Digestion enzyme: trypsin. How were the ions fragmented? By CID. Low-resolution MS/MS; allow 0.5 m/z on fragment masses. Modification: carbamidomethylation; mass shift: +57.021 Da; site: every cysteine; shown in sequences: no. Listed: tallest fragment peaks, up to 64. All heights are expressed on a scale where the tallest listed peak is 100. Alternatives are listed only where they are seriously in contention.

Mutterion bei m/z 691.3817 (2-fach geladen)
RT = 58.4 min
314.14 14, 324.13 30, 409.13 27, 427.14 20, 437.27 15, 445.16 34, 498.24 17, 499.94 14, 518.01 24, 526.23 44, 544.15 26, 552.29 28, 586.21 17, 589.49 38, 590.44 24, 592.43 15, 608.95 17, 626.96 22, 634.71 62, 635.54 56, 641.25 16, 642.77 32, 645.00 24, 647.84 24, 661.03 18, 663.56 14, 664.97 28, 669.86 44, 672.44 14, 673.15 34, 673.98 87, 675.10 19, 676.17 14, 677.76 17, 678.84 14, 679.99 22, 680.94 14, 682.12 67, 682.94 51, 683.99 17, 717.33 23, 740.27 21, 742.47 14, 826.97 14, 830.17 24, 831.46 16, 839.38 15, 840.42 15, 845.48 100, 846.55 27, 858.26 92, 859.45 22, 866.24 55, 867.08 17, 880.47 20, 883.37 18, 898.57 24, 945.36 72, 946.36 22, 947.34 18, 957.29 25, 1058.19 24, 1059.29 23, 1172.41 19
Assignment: LPLIDLENETPK (prob. 0.99)
Modified residues: none
Calculated monoisotopic mass: 1380.7500 Da
Precursor mass error: -0.9 ppm
Explained intensity: 22%
Neutral mass: 1380.749 Da
Order taken from the database: E7-K12
Ions assigned: 324.13 -> b3, 409.13 -> a4, 437.27 -> b4, 552.29 -> b5, 586.21 -> y10++, 634.71 -> y11++, 682.12 -> p-H2O++, 717.33 -> y6, 830.17 -> y7, 945.36 -> y8, 946.36 -> y8 13C, 1058.19 -> y9